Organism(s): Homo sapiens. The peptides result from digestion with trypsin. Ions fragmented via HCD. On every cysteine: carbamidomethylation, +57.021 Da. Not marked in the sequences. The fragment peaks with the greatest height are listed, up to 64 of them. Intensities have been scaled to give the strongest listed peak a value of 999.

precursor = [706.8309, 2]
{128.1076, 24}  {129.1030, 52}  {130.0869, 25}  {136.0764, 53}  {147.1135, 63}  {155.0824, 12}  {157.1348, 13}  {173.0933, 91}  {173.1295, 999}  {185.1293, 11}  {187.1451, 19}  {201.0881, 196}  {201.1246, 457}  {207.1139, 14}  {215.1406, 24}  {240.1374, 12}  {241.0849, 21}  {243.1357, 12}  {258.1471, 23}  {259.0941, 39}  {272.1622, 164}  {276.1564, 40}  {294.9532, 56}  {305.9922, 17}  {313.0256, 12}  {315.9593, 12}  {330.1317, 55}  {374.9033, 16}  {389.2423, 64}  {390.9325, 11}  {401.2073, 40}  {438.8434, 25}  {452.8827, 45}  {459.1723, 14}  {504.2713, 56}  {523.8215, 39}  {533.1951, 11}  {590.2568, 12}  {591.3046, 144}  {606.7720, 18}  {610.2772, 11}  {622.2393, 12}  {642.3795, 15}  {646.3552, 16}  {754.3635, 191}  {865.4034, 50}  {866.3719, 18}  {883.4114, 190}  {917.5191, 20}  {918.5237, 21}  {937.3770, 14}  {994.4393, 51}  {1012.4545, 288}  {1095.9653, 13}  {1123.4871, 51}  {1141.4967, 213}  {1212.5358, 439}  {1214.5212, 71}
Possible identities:
1. SIAEEQ[Deamidated]YSDLEK | 99%
PTMs: deamidation on Q6
Calculated monoisotopic mass: 1411.6355 Da
Precursor error: +8.3 ppm
Matched intensity: 88%
Bonds covered: 10 of 11
Protein match: Rho-associated protein kinase 2 (ROCK2, O75116)
Residues: 930-941
Organism: Homo sapiens
Neutral mass: 1411.647 Da
Residues whose order the peaks leave open: S1-I2
Fragment assignments: 129.1030 (y1-H2O), 130.0869 (y1-NH3), 136.0764 (imm. Y), 147.1135 (y1), 157.1348 (int IA-CO), 173.0933 (int AE-CO), 173.1295 (a2), 185.1293 (int IA), 201.0881 (int AE), 201.1246 (b2), 215.1406 (int LE-CO), 241.0849 (int EE-H2O), 243.1357 (int LE), 258.1471 (y2-H2O), 259.0941 (int EE), 272.1622 (b3), 276.1564 (y2), 330.1317 (int AEE), 389.2423 (y3), 401.2073 (b4), 459.1723 (int AEEQ[Deamidated]), 504.2713 (y4), 591.3046 (y5), 606.7720 (y10 2+), 754.3635 (y6), 865.4034 (y7-H2O), 883.4114 (y7), 994.4393 (y8-H2O), 1012.4545 (y8), 1123.4871 (y9-H2O), 1141.4967 (y9), 1212.5358 (y10)